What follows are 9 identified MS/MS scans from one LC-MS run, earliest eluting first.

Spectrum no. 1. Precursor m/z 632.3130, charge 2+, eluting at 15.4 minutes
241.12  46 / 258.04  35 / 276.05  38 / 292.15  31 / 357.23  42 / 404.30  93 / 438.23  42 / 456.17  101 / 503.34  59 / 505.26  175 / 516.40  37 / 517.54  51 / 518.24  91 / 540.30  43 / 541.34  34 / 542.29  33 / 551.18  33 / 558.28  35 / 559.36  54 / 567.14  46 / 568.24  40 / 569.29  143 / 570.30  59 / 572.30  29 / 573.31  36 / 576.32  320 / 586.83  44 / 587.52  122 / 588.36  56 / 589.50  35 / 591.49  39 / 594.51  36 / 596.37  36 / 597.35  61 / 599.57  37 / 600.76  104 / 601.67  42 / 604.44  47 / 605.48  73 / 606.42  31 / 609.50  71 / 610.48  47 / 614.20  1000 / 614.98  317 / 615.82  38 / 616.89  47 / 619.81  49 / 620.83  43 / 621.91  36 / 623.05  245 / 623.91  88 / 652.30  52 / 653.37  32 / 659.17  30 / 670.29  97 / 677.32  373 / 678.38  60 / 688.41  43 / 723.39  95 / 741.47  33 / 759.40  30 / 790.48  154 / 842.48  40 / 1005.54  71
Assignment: EQ(deam)SQLTATQTR [probable, 90%]
Chemical formula: C50H86N16O22
Precursor error: +0.9 ppm
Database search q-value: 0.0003
Species: Homo sapiens
Measured neutral mass: 1262.611 Da
Interpreted peaks:
241.12  46 = b2-H2O / 258.04  35 = none / 276.05  38 = none / 292.15  31 = none / 357.23  42 = none / 404.30  93 = y3 / 438.23  42 = none / 456.17  101 = b4-H2O / 503.34  59 = none / 505.26  175 = y4 / 516.40  37 = none / 517.54  51 = none / 518.24  91 = none / 540.30  43 = none / 541.34  34 = none / 542.29  33 = none / 551.18  33 = none / 558.28  35 = y5-H2O / 559.36  54 = none / 567.14  46 = none / 568.24  40 = none / 569.29  143 = b5-H2O / 570.30  59 = none / 572.30  29 = none / 573.31  36 = none / 576.32  320 = y5 / 586.83  44 = none / 587.52  122 = none / 588.36  56 = none / 589.50  35 = none / 591.49  39 = none / 594.51  36 = none / 596.37  36 = none / 597.35  61 = none / 599.57  37 = none / 600.76  104 = none / 601.67  42 = none / 604.44  47 = none / 605.48  73 = none / 606.42  31 = none / 609.50  71 = none / 610.48  47 = none / 614.20  1000 = none / 614.98  317 = none / 615.82  38 = none / 616.89  47 = none / 619.81  49 = none / 620.83  43 = none / 621.91  36 = none / 623.05  245 = none / 623.91  88 = none / 652.30  52 = none / 653.37  32 = none / 659.17  30 = none / 670.29  97 = b6-H2O / 677.32  373 = y6 / 678.38  60 = y6 M+1 / 688.41  43 = b6 / 723.39  95 = none / 741.47  33 = none / 759.40  30 = b7 / 790.48  154 = y7 / 842.48  40 = b8-H2O / 1005.54  71 = y9

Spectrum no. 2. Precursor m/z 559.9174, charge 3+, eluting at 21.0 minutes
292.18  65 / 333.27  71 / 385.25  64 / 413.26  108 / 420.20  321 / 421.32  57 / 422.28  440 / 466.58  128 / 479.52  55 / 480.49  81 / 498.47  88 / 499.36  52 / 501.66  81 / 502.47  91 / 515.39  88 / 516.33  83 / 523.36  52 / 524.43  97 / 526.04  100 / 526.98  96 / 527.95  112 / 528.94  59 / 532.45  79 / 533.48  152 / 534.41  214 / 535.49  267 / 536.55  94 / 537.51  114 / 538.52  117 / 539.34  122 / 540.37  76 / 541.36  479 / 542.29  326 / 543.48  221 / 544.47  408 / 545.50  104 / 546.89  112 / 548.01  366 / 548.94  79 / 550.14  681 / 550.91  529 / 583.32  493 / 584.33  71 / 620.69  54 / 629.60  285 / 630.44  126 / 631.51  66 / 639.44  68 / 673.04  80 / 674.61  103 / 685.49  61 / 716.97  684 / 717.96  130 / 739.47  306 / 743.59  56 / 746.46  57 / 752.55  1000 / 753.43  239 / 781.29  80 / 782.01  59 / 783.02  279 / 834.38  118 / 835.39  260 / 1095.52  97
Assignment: KFEEEGN(deam)PYYSSAR [probable, 95%]
Chemical formula: C74H104N18O27
Precursor error: -0.9 ppm
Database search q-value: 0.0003
Species: Homo sapiens
Measured neutral mass: 1676.730 Da
Interpreted peaks:
292.18  65 = y5^2+ / 333.27  71 = y3 / 385.25  64 = none / 413.26  108 = none / 420.20  321 = y4 / 421.32  57 = y4 M+1 / 422.28  440 = y7^2+ / 466.58  128 = none / 479.52  55 = none / 480.49  81 = none / 498.47  88 = none / 499.36  52 = none / 501.66  81 = none / 502.47  91 = none / 515.39  88 = none / 516.33  83 = none / 523.36  52 = none / 524.43  97 = none / 526.04  100 = none / 526.98  96 = none / 527.95  112 = none / 528.94  59 = none / 532.45  79 = none / 533.48  152 = none / 534.41  214 = b4 / 535.49  267 = none / 536.55  94 = none / 537.51  114 = none / 538.52  117 = none / 539.34  122 = b9-H2O^2+ / 540.37  76 = none / 541.36  479 = none / 542.29  326 = none / 543.48  221 = none / 544.47  408 = none / 545.50  104 = none / 546.89  112 = none / 548.01  366 = b9^2+ / 548.94  79 = none / 550.14  681 = none / 550.91  529 = none / 583.32  493 = y5 / 584.33  71 = y5 M+1 / 620.69  54 = none / 629.60  285 = none / 630.44  126 = none / 631.51  66 = none / 639.44  68 = none / 673.04  80 = none / 674.61  103 = none / 685.49  61 = none / 716.97  684 = b12^2+ / 717.96  130 = none / 739.47  306 = none / 743.59  56 = none / 746.46  57 = y6 / 752.55  1000 = b13^2+ / 753.43  239 = none / 781.29  80 = none / 782.01  59 = none / 783.02  279 = none / 834.38  118 = none / 835.39  260 = b7 / 1095.52  97 = b9

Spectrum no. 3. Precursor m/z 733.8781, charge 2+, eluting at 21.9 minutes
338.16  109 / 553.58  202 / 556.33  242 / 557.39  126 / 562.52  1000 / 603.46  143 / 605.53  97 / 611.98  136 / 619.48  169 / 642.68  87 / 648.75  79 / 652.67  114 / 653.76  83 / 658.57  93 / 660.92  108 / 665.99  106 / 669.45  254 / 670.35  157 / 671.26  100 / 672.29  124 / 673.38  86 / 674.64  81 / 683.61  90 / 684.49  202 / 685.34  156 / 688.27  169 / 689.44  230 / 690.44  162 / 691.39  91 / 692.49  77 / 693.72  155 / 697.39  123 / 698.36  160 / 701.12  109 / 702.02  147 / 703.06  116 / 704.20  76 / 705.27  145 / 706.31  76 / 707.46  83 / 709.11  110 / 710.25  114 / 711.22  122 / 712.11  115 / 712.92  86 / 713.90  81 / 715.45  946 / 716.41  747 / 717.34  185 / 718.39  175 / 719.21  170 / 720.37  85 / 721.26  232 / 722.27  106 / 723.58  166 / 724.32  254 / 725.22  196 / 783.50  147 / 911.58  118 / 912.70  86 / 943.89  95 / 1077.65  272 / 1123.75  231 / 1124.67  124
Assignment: DEVPDGAVKPPTNK [secure, 99%]
Chemical formula: C63H103N17O23
Precursor error: +0.3 ppm
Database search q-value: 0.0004
Species: Homo sapiens
Measured neutral mass: 1465.742 Da
Termini: one end was not made by the enzyme
Interpreted peaks:
338.16  109 = none / 553.58  202 = none / 556.33  242 = b5 or y5 / 557.39  126 = none / 562.52  1000 = y11^2+ / 603.46  143 = none / 605.53  97 = none / 611.98  136 = y12^2+ / 619.48  169 = none / 642.68  87 = none / 648.75  79 = none / 652.67  114 = none / 653.76  83 = none / 658.57  93 = none / 660.92  108 = none / 665.99  106 = none / 669.45  254 = none / 670.35  157 = none / 671.26  100 = none / 672.29  124 = none / 673.38  86 = none / 674.64  81 = none / 683.61  90 = none / 684.49  202 = y6 or b7 / 685.34  156 = none / 688.27  169 = none / 689.44  230 = none / 690.44  162 = none / 691.39  91 = none / 692.49  77 = none / 693.72  155 = none / 697.39  123 = none / 698.36  160 = none / 701.12  109 = none / 702.02  147 = none / 703.06  116 = none / 704.20  76 = none / 705.27  145 = none / 706.31  76 = none / 707.46  83 = none / 709.11  110 = none / 710.25  114 = none / 711.22  122 = none / 712.11  115 = none / 712.92  86 = none / 713.90  81 = none / 715.45  946 = none / 716.41  747 = none / 717.34  185 = none / 718.39  175 = none / 719.21  170 = none / 720.37  85 = none / 721.26  232 = none / 722.27  106 = none / 723.58  166 = none / 724.32  254 = none / 725.22  196 = none / 783.50  147 = y7 or b8 / 911.58  118 = y9 or b9 / 912.70  86 = none / 943.89  95 = none / 1077.65  272 = none / 1123.75  231 = y11 / 1124.67  124 = y11 M+1

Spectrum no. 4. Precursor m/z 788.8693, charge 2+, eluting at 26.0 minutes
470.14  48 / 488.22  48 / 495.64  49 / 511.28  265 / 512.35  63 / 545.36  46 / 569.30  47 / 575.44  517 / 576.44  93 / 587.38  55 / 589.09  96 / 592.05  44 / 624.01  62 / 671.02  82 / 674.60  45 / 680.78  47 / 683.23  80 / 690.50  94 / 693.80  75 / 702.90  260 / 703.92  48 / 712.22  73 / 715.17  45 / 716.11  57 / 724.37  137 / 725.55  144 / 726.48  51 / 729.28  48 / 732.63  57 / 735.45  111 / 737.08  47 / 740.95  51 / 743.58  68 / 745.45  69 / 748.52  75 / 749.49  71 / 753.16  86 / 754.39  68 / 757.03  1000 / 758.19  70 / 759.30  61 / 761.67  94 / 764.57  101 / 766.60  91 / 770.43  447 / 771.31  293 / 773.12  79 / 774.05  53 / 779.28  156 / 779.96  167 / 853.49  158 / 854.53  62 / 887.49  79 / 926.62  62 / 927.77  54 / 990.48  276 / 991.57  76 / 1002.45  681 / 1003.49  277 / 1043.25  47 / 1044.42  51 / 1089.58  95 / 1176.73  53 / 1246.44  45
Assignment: GDEVSVHYDPM(ox)IAK [secure, 98%]
Chemical formula: C68H105N17O24S
Precursor error: +0.1 ppm
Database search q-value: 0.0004
Species: Homo sapiens
Measured neutral mass: 1575.724 Da
Termini: one end was not made by the enzyme
Interpreted peaks:
470.14  48 = b5-H2O / 488.22  48 = b5 / 495.64  49 = none / 511.28  265 = none / 512.35  63 = none / 545.36  46 = y9^2+ / 569.30  47 = b6-H2O / 575.44  517 = y5 / 576.44  93 = y5 M+1 / 587.38  55 = b6 / 589.09  96 = y10^2+ / 592.05  44 = none / 624.01  62 = none / 671.02  82 = none / 674.60  45 = none / 680.78  47 = none / 683.23  80 = none / 690.50  94 = y6 / 693.80  75 = none / 702.90  260 = y12^2+ / 703.92  48 = none / 712.22  73 = none / 715.17  45 = none / 716.11  57 = none / 724.37  137 = b7 / 725.55  144 = none / 726.48  51 = none / 729.28  48 = none / 732.63  57 = none / 735.45  111 = none / 737.08  47 = none / 740.95  51 = none / 743.58  68 = none / 745.45  69 = none / 748.52  75 = none / 749.49  71 = none / 753.16  86 = none / 754.39  68 = none / 757.03  1000 = none / 758.19  70 = none / 759.30  61 = none / 761.67  94 = none / 764.57  101 = none / 766.60  91 = none / 770.43  447 = none / 771.31  293 = none / 773.12  79 = none / 774.05  53 = none / 779.28  156 = none / 779.96  167 = parent-H2O^2+ / 853.49  158 = y7 / 854.53  62 = y7 M+1 / 887.49  79 = b8 / 926.62  62 = none / 927.77  54 = none / 990.48  276 = y8 / 991.57  76 = y8 M+1 / 1002.45  681 = b9 / 1003.49  277 = b9 M+1 / 1043.25  47 = none / 1044.42  51 = none / 1089.58  95 = y9 / 1176.73  53 = y10 / 1246.44  45 = b11

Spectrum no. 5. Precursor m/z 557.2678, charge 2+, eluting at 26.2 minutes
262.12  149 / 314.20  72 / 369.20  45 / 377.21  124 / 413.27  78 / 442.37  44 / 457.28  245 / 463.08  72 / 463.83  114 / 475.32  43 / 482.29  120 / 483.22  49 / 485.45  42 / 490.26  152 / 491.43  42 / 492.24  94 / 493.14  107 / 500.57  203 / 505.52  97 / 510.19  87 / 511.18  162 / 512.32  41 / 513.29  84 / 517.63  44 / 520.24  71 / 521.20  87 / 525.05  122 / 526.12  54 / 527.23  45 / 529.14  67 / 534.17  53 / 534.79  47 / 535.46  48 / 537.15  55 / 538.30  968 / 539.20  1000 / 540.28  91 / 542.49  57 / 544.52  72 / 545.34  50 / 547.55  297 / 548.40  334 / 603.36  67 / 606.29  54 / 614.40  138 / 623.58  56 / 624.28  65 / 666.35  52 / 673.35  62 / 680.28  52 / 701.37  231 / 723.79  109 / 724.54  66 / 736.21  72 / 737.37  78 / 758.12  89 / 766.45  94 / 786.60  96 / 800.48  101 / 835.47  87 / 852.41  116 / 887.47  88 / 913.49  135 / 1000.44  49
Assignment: LSM(ox)M(diox)LLDSR [probable, 90%]
Chemical formula: C44H80N12O17S2
Precursor error: +0.4 ppm
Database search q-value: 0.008
Species: Homo sapiens
Measured neutral mass: 1112.521 Da
Interpreted peaks:
262.12  149 = y2 / 314.20  72 = none / 369.20  45 = none / 377.21  124 = y3 / 413.27  78 = none / 442.37  44 = none / 457.28  245 = y7^2+ / 463.08  72 = none / 463.83  114 = none / 475.32  43 = none / 482.29  120 = none / 483.22  49 = none / 485.45  42 = none / 490.26  152 = y4 / 491.43  42 = y4 M+1 / 492.24  94 = none / 493.14  107 = b4-H2O / 500.57  203 = none / 505.52  97 = none / 510.19  87 = none / 511.18  162 = b4 / 512.32  41 = b4 M+1 / 513.29  84 = none / 517.63  44 = none / 520.24  71 = none / 521.20  87 = none / 525.05  122 = none / 526.12  54 = none / 527.23  45 = none / 529.14  67 = none / 534.17  53 = none / 534.79  47 = none / 535.46  48 = none / 537.15  55 = none / 538.30  968 = none / 539.20  1000 = none / 540.28  91 = none / 542.49  57 = none / 544.52  72 = none / 545.34  50 = none / 547.55  297 = none / 548.40  334 = parent-H2O^2+ / 603.36  67 = y5 / 606.29  54 = b5-H2O / 614.40  138 = none / 623.58  56 = none / 624.28  65 = b5 / 666.35  52 = none / 673.35  62 = none / 680.28  52 = none / 701.37  231 = none / 723.79  109 = none / 724.54  66 = none / 736.21  72 = none / 737.37  78 = b6 / 758.12  89 = none / 766.45  94 = y6 / 786.60  96 = none / 800.48  101 = none / 835.47  87 = none / 852.41  116 = b7 / 887.47  88 = none / 913.49  135 = y7 / 1000.44  49 = y8

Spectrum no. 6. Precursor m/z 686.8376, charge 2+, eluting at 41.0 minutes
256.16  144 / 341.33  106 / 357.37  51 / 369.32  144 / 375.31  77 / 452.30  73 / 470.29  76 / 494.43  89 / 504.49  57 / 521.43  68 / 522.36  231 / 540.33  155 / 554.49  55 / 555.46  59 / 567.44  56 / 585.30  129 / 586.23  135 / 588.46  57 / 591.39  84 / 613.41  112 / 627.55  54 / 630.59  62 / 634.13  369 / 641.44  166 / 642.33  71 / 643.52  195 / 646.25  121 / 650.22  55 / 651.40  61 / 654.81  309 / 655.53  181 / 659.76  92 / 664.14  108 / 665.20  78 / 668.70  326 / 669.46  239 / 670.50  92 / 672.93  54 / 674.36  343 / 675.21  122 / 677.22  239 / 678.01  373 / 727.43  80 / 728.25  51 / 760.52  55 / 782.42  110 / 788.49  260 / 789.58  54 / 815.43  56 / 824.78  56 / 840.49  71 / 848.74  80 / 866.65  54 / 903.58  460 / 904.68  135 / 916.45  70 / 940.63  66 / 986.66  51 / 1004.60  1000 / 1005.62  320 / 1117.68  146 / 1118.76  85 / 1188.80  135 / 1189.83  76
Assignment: SPALTDFTFM(ox)VK [probable, 90%]
Chemical formula: C63H97N13O19S
Precursor error: -10.0 ppm
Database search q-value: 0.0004
Species: Homo sapiens
Measured neutral mass: 1371.661 Da
Termini: one end was not made by the enzyme
Interpreted peaks:
256.16  144 = b3 / 341.33  106 = a4 / 357.37  51 = none / 369.32  144 = b4 / 375.31  77 = y3-H2O / 452.30  73 = none / 470.29  76 = b5 / 494.43  89 = none / 504.49  57 = none / 521.43  68 = none / 522.36  231 = y4-H2O / 540.33  155 = y4 / 554.49  55 = none / 555.46  59 = none / 567.44  56 = b6-H2O / 585.30  129 = b6 / 586.23  135 = none / 588.46  57 = none / 591.39  84 = none / 613.41  112 = none / 627.55  54 = none / 630.59  62 = none / 634.13  369 = none / 641.44  166 = y5 / 642.33  71 = y5 M+1 / 643.52  195 = y11^2+ / 646.25  121 = none / 650.22  55 = none / 651.40  61 = none / 654.81  309 = none / 655.53  181 = none / 659.76  92 = none / 664.14  108 = none / 665.20  78 = none / 668.70  326 = none / 669.46  239 = none / 670.50  92 = none / 672.93  54 = none / 674.36  343 = none / 675.21  122 = none / 677.22  239 = none / 678.01  373 = parent-H2O^2+ / 727.43  80 = none / 728.25  51 = none / 760.52  55 = none / 782.42  110 = none / 788.49  260 = y6 / 789.58  54 = y6 M+1 / 815.43  56 = b8-H2O / 824.78  56 = none / 840.49  71 = none / 848.74  80 = none / 866.65  54 = none / 903.58  460 = y7 / 904.68  135 = y7 M+1 / 916.45  70 = none / 940.63  66 = none / 986.66  51 = y8-H2O / 1004.60  1000 = y8 / 1005.62  320 = y8 M+1 / 1117.68  146 = y9 / 1118.76  85 = y9 M+1 / 1188.80  135 = y10 / 1189.83  76 = y10 M+1

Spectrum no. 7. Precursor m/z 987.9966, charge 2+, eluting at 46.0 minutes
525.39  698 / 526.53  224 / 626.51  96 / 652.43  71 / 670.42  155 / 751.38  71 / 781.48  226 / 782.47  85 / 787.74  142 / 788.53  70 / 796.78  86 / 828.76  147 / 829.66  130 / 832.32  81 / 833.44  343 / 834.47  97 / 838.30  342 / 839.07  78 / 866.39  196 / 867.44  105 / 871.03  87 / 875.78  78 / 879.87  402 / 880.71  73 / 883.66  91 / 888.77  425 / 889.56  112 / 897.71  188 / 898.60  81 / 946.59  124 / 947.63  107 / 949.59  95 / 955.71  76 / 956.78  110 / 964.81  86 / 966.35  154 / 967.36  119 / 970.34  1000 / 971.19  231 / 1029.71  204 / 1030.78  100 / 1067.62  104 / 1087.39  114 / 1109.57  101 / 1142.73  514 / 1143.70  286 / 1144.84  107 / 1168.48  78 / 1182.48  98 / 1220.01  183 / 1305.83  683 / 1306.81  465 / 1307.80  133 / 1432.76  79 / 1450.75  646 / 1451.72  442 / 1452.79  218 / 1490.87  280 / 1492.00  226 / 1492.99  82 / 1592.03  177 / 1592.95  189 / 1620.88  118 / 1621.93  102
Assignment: KLLGLPEDYLYGQTTTY [probable, 90%]
Chemical formula: C92H139N19O29
Precursor error: -10.1 ppm
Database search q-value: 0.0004
Species: Homo sapiens
Measured neutral mass: 1973.979 Da
Termini: one end was not made by the enzyme
Interpreted peaks:
525.39  698 = b5 / 526.53  224 = b5 M+1 / 626.51  96 = none / 652.43  71 = y6-H2O / 670.42  155 = y6 / 751.38  71 = b7 / 781.48  226 = none / 782.47  85 = none / 787.74  142 = none / 788.53  70 = none / 796.78  86 = none / 828.76  147 = none / 829.66  130 = none / 832.32  81 = none / 833.44  343 = y7 / 834.47  97 = y7 M+1 / 838.30  342 = none / 839.07  78 = none / 866.39  196 = none / 867.44  105 = none / 871.03  87 = none / 875.78  78 = none / 879.87  402 = none / 880.71  73 = none / 883.66  91 = none / 888.77  425 = none / 889.56  112 = none / 897.71  188 = b16^2+ / 898.60  81 = none / 946.59  124 = y8 / 947.63  107 = none / 949.59  95 = none / 955.71  76 = none / 956.78  110 = none / 964.81  86 = none / 966.35  154 = none / 967.36  119 = none / 970.34  1000 = none / 971.19  231 = none / 1029.71  204 = b9 / 1030.78  100 = b9 M+1 / 1067.62  104 = none / 1087.39  114 = none / 1109.57  101 = y9 / 1142.73  514 = b10 / 1143.70  286 = b10 M+1 / 1144.84  107 = none / 1168.48  78 = none / 1182.48  98 = none / 1220.01  183 = none / 1305.83  683 = b11 / 1306.81  465 = b11 M+1 / 1307.80  133 = none / 1432.76  79 = y12-H2O / 1450.75  646 = y12 / 1451.72  442 = y12 M+1 / 1452.79  218 = none / 1490.87  280 = b13 / 1492.00  226 = b13 M+1 / 1492.99  82 = none / 1592.03  177 = b14 / 1592.95  189 = b14 M+1 / 1620.88  118 = y14 / 1621.93  102 = y14 M+1

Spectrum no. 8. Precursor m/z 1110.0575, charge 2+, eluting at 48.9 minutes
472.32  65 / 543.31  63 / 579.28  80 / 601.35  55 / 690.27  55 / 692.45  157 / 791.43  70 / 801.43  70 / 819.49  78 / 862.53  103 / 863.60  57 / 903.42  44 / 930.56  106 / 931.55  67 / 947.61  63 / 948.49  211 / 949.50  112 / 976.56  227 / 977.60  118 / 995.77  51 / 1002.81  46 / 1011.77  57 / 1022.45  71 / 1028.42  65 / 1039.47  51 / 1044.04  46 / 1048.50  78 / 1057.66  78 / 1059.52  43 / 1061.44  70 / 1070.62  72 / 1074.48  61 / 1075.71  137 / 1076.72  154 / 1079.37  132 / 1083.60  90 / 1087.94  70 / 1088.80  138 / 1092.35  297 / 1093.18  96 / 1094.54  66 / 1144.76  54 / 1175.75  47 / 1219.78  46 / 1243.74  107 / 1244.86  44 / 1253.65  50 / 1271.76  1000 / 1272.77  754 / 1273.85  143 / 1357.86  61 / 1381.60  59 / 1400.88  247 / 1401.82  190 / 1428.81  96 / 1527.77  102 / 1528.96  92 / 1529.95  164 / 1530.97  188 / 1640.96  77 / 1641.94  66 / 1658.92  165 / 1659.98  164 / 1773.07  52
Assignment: ASAFALQ(deam)EQ(deam)PVVNAVIDDTTK [secure, 98%]
Chemical formula: C97H155N23O36
Precursor error: -0.0 ppm
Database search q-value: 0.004
Species: Homo sapiens
Measured neutral mass: 2218.100 Da
Interpreted peaks:
472.32  65 = none / 543.31  63 = b6-H2O / 579.28  80 = y5 / 601.35  55 = none / 690.27  55 = none / 692.45  157 = y6 / 791.43  70 = none / 801.43  70 = b8-H2O / 819.49  78 = b8 / 862.53  103 = y8 / 863.60  57 = y8 M+1 / 903.42  44 = none / 930.56  106 = b9-H2O / 931.55  67 = none / 947.61  63 = none / 948.49  211 = b9 / 949.50  112 = b9 M+1 / 976.56  227 = y9 / 977.60  118 = y9 M+1 / 995.77  51 = y18^2+ / 1002.81  46 = none / 1011.77  57 = none / 1022.45  71 = none / 1028.42  65 = none / 1039.47  51 = none / 1044.04  46 = none / 1048.50  78 = none / 1057.66  78 = y10-H2O / 1059.52  43 = none / 1061.44  70 = none / 1070.62  72 = none / 1074.48  61 = none / 1075.71  137 = y10 / 1076.72  154 = none / 1079.37  132 = none / 1083.60  90 = none / 1087.94  70 = none / 1088.80  138 = none / 1092.35  297 = none / 1093.18  96 = none / 1094.54  66 = none / 1144.76  54 = b11 / 1175.75  47 = none / 1219.78  46 = none / 1243.74  107 = b12 / 1244.86  44 = b12 M+1 / 1253.65  50 = none / 1271.76  1000 = y12 / 1272.77  754 = y12 M+1 / 1273.85  143 = none / 1357.86  61 = b13 / 1381.60  59 = none / 1400.88  247 = y13 / 1401.82  190 = y13 M+1 / 1428.81  96 = b14 / 1527.77  102 = b15 / 1528.96  92 = b15 M+1 / 1529.95  164 = y14 / 1530.97  188 = y14 M+1 / 1640.96  77 = b16 / 1641.94  66 = none / 1658.92  165 = y15 / 1659.98  164 = y15 M+1 / 1773.07  52 = none

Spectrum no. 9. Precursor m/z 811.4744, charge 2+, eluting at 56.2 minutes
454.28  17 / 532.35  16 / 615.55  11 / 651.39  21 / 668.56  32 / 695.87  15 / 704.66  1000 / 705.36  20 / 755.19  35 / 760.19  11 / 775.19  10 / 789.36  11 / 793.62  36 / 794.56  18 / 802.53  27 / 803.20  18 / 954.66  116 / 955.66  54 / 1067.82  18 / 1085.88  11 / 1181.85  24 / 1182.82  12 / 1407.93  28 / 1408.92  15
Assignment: ITPENLPQ(deam)ILLQ(deam)LK [probable, 85%]
Chemical formula: C75H128N16O23
Precursor error: +0.3 ppm
Species: Homo sapiens
Measured neutral mass: 1620.934 Da
Interpreted peaks:
454.28  17 = none / 532.35  16 = none / 615.55  11 = y5 / 651.39  21 = b6-NH3 / 668.56  32 = b6 / 695.87  15 = none / 704.66  1000 = y12^2+ / 705.36  20 = none / 755.19  35 = y13^2+ / 760.19  11 = none / 775.19  10 = none / 789.36  11 = none / 793.62  36 = none / 794.56  18 = none / 802.53  27 = parent-H2O^2+ / 803.20  18 = none / 954.66  116 = y8 / 955.66  54 = y8 M+1 / 1067.82  18 = none / 1085.88  11 = none / 1181.85  24 = y10 / 1182.82  12 = y10 M+1 / 1407.93  28 = y12 / 1408.92  15 = y12 M+1

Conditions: The sample comes from Homo sapiens. Conditions of this sample: strain: HEK293T; material: cells; treatment: bait: MALAT1-targeting guide RNA; method: CARPID proximity labelling, LC-MS/MS. Enzyme used for proteolysis: trypsin. Fragment m/z values are accurate only to about 0.5.